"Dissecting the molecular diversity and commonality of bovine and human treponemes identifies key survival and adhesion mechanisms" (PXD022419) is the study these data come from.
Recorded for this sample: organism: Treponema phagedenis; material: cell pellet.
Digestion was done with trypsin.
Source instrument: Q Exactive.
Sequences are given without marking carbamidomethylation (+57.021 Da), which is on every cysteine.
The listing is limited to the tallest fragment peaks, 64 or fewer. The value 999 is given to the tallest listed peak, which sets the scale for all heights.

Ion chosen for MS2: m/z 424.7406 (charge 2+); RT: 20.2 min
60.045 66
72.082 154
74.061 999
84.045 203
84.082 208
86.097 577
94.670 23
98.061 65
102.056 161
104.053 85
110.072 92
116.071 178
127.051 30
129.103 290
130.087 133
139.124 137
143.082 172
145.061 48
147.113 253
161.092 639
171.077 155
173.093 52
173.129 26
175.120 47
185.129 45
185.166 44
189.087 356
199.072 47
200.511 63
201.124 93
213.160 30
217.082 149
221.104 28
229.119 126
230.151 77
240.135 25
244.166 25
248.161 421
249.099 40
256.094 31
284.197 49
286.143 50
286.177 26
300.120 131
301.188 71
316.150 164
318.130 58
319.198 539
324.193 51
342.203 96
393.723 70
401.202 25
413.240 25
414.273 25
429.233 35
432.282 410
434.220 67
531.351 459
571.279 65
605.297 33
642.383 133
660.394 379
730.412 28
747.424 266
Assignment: TSEVIATK
Est. probability: 0.99
Not ruled out: none
Chemical formula: C36H65N9O14
Calculated monoisotopic mass: 847.4651 Da
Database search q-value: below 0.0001
Protein: Helix-turn-helix domain-containing protein (FUT82_16235, A0A0B7H1F1)
Position in protein: 136-143
Stretches of unproven order: none
Interpreted peaks:
immonium S	60.045
immonium V	72.082
a(1)	74.061
immonium E-H2O	84.045
immonium K-NH3	84.082
immonium L/I	86.097
immonium E	102.056
y(1)-H2O	129.103
y(1)-NH3	130.087
y(1)	147.113
a(2)	161.092
b(2)-H2O	171.077
AT internal	173.093
IA internal	185.129
VI-CO internal	185.166
b(2)	189.087
SE-H2O internal	199.072
EV-CO internal	201.124
VI internal	213.160
SE internal	217.082
EV internal	229.119
y(2)-H2O	230.151
y(2)	248.161
VIA internal	284.197
IAT internal	286.177
b(3)-H2O	300.120
y(3)-H2O	301.188
SEV internal	316.150
b(3)	318.130
y(3)	319.198
EVI-H2O internal	324.193
EVI internal	342.203
EVIA internal	413.240
y(4)-H2O	414.273
SEVI internal	429.233
y(4)	432.282
y(5)	531.351
y(6)-H2O	642.383
y(6)	660.394
y(7)	747.424